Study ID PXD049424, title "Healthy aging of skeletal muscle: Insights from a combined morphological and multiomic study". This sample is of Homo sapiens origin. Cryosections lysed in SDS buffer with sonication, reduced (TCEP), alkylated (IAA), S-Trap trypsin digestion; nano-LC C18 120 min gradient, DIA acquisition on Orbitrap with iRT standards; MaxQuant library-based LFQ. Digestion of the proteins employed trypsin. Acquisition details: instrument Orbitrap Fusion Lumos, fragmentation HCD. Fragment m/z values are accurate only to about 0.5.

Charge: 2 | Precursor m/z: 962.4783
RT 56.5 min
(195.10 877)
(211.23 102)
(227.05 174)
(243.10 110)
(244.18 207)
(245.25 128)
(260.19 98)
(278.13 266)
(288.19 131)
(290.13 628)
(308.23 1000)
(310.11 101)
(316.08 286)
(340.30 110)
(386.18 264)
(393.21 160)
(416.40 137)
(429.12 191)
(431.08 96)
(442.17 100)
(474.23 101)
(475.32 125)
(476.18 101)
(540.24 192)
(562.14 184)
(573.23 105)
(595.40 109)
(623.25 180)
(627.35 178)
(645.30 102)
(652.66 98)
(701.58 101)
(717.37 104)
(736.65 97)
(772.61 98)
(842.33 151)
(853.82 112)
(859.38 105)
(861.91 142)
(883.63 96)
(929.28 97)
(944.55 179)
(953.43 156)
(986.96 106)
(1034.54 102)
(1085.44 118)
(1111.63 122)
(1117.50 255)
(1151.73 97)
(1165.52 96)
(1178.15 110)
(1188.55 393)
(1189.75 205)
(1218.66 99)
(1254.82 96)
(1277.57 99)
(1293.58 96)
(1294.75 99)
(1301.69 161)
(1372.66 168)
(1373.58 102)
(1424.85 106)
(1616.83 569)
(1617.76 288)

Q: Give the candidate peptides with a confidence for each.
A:
1) HGIPFALATSSGSASFDMK [90%]

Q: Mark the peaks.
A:
278.13  y(2) +MK
393.21  y(3) +D
540.24  y(4) +F
627.35  y(5) +S
842.33  y(8) +GSA
929.28  y(9) +S
1117.50  y(11) +TS
1188.55  y(12) +A
1301.69  y(13) +L
1372.66  y(14) +A
1616.83  y(16) +PF
195.10  b(2) +HG
308.23  b(3) +I
623.25  b(6) +PFA
260.19  y(2)-H2O
290.13  b(3)-H2O
595.40  a(6)
1111.63  a(12)
953.43  precursor-H2O(2+)
1189.75  y(12) isotope
1373.58  y(14) isotope
1617.76  y(16) isotope

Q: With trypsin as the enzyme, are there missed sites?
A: There are none.

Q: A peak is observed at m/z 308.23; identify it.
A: At m/z 308.23: b(3), corresponding to the first 3 residues (HGI), charge 1+.

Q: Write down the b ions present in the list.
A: b2, b3 and b6.

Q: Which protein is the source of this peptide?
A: Pseudouridine-5'-phosphatase (PUDP, Q08623), residues 105 to 123.